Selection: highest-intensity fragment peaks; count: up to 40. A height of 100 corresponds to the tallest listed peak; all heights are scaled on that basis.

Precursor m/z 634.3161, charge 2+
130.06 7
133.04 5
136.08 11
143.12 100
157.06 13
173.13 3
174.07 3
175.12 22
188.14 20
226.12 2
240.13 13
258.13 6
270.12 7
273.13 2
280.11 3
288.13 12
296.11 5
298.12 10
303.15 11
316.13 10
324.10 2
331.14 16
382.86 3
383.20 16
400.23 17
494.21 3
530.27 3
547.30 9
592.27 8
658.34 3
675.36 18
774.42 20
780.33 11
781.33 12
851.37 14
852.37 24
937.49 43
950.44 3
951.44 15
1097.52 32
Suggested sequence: [+57.0215]-IC[+57.0215]YVQFPQR, probability 80%; or [+57.0215]-LC[+57.0215]YVQFPQR, probability 5%
These differ only by I and L, which have the same mass.
Observed mass: 1266.618 Da
Annotated peaks for the leading candidate:
130.06 7 ?
133.04 5 C(cam) immonium
136.08 11 Y immonium
143.12 100 a1+
157.06 13 ?
173.13 3 ?
174.07 3 ?
175.12 22 y1+
188.14 20 ?
226.12 2 int. PQ
240.13 13 ?
258.13 6 ?
270.12 7 ?
273.13 2 ?
280.11 3 ?
288.13 12 ?
296.11 5 int. C[+57.0215]Y-CO
298.12 10 ?
303.15 11 a2+
316.13 10 ?
324.10 2 int. C[+57.0215]Y
331.14 16 b2+
382.86 3 ?
383.20 16 y3-NH3+
400.23 17 y3+
494.21 3 b3+
530.27 3 y4-NH3+
547.30 9 y4+
592.27 8 ?
658.34 3 ?
675.36 18 y5+
774.42 20 y6+
780.33 11 ?
781.33 12 ?
851.37 14 b6-NH3+
852.37 24 ?
937.49 43 y7+
950.44 3 ?
951.44 15 ?
1097.52 32 y8+

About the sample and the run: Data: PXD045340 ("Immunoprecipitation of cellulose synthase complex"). The sample comes from Arabidopsis thaliana. Recorded for this sample: material: seedlings; genotype: expressing LTi6b-GFP; treatment: control bait LTi6b-GFP; time: 10 days old; extract: GFP-Trap immunoprecipitation, on-bead trypsin digest. The proteins were cleaved with trypsin. Precursors were fragmented using HCD; instrument: Q Exactive.